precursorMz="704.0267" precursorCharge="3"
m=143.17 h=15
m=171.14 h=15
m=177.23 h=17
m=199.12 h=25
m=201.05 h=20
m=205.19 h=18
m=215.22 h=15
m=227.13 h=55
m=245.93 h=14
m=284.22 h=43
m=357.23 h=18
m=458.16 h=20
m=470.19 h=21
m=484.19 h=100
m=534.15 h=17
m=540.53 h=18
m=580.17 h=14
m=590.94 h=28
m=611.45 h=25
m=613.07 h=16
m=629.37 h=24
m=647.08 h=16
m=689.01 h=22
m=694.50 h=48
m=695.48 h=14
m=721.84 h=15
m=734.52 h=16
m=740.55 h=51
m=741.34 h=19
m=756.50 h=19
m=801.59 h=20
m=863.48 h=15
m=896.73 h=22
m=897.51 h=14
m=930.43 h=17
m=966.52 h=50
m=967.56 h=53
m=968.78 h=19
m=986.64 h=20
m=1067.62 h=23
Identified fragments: y4 540.53; y5 +A 611.45; y6 +E 740.55; y8 +PE 966.52; y8++ 484.19; y9 +T 1067.62; y10++ +L 590.94; b2 +AV 171.14; b3 +I 284.22; b10 930.43; a2 143.17
Matches:
- AVILGC[+57.0215]SGTALTPEEAAFFR: 90%
Elemental formula: C94H148N24O29S
Calculated mass: 2109.0565 Da
Mass error: +0.8 ppm
Explained intensity: 38%
Bond coverage: 8 of 19
Neutral mass: 2109.058 Da

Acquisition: This one is from Methylorubrum extorquens PA1. Recorded for this sample: strain: PA1; material: bacterial cells. The proteins were cleaved with trypsin. The instrument in this experiment was Orbitrap Fusion; ions were fragmented by HCD. The fragment scans are low resolution (about ±0.5 m/z).